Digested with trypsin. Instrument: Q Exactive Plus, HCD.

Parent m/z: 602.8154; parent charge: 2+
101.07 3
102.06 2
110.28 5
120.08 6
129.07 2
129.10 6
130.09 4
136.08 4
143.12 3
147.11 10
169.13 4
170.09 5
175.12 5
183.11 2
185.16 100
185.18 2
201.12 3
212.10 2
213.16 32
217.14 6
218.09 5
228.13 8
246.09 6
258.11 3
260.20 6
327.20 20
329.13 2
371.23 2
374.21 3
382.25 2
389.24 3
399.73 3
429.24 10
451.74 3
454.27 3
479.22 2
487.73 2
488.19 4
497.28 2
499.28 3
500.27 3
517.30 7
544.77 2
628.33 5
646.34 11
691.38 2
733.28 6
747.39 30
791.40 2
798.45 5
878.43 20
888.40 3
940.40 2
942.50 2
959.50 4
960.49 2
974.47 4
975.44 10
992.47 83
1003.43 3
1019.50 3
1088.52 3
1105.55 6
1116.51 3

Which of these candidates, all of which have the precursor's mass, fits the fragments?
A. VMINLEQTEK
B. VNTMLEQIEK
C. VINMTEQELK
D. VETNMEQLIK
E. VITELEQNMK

C, peptide VINMTEQELK. The number of matched b and y ions is 3 for A, 5 for B, 11 for C, 3 for D and 4 for E.

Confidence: confident
Ions assigned: a2 at 185.16; y8 at 992.47; b2 at 213.16; y6 at 747.39; y7 at 878.43; b3 at 327.20; y5 at 646.34; y8-17 at 975.44; y1 at 147.11; int(IN) at 228.13; y4 at 517.30; y2 at 260.20; y1-18 at 129.10; y9 at 1105.55; int(NM) at 246.09; y5-18 at 628.33; int(NM-28) at 218.09; y1-17 at 130.09; y8-18 at 974.47; int(EQ) at 258.11; y3 at 389.24; y9-17 at 1088.52; y4-17 at 500.27; imm(Q) at 101.07; y4-18 at 499.28; y3-18 at 371.23; y9-17^2 at 544.77; y8-18^2 at 487.73; imm(E) at 102.06